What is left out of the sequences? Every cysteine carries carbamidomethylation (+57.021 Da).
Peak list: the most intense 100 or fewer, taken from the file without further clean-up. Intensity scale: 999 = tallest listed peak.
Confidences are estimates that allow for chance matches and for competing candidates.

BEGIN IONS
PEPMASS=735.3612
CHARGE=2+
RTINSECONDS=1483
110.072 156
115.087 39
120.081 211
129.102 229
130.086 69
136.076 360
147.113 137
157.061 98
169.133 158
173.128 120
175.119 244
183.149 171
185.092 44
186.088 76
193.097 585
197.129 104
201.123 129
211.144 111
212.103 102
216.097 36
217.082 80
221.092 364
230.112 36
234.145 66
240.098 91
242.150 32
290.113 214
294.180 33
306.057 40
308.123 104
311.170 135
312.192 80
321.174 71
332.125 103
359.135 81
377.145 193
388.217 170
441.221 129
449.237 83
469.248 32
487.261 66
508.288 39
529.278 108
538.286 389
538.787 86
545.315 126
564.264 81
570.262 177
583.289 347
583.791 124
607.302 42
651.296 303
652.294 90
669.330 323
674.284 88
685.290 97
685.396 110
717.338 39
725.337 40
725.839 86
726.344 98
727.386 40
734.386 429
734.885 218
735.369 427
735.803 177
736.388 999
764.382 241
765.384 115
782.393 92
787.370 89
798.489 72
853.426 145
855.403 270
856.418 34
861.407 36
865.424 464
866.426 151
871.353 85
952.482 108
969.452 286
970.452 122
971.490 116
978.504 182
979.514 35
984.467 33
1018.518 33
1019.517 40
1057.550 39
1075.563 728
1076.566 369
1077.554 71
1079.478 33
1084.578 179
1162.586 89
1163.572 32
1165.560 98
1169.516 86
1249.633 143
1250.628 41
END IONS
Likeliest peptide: GYSSPLTLSDQSSK
How sure: 99%
PTMs: none | Chemical formula: C62H100N16O25 | Precursor error: +2.2 ppm | Share of listed intensity explained: 46% | Species: Homo sapiens | Order not shown by the fragments: G1-Y2
Annotation: 147.113 y1, 234.145 y2, 321.174 y3, 449.237 y4, 564.264 y5, 651.296 y6, 764.382 y7, 865.424 y8, 978.504 y9, 1075.563 y10, 538.286 y10²⁺, 1162.586 y11, 1249.633 y12, 221.092 b2, 308.123 b3, 129.102 y1-H2O, 130.086 y1-NH3, 1057.550 y10-H2O, 529.278 y10-H2O²⁺, 290.113 b3-H2O, 377.145 b4-H2O, 193.097 a2, 726.344 prec-H2O²⁺, 173.128 internal-LS-CO, 183.149 internal-PL-CO, 185.092 internal-SP, 201.123 internal-LS, 211.144 internal-PL, 216.097 internal-QS, 294.180 internal-PLT-H2O, 312.192 internal-PLT, 136.076 immonium Y, 538.787 y10²⁺+i, 652.294 y6+i, 765.384 y7+i, 866.426 y8+i, 979.514 y9+i, 1076.566 y10+i, 1250.628 y12+i

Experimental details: Sampled organism(s): Homo sapiens. Recorded for this sample: run type: fraction series; strain: Hep3B; material: cells; health: hepatocellular carcinoma; method: Q Exactive, data-dependent LC-MS/MS; fraction: fraction 2. Fragmentation mode: HCD.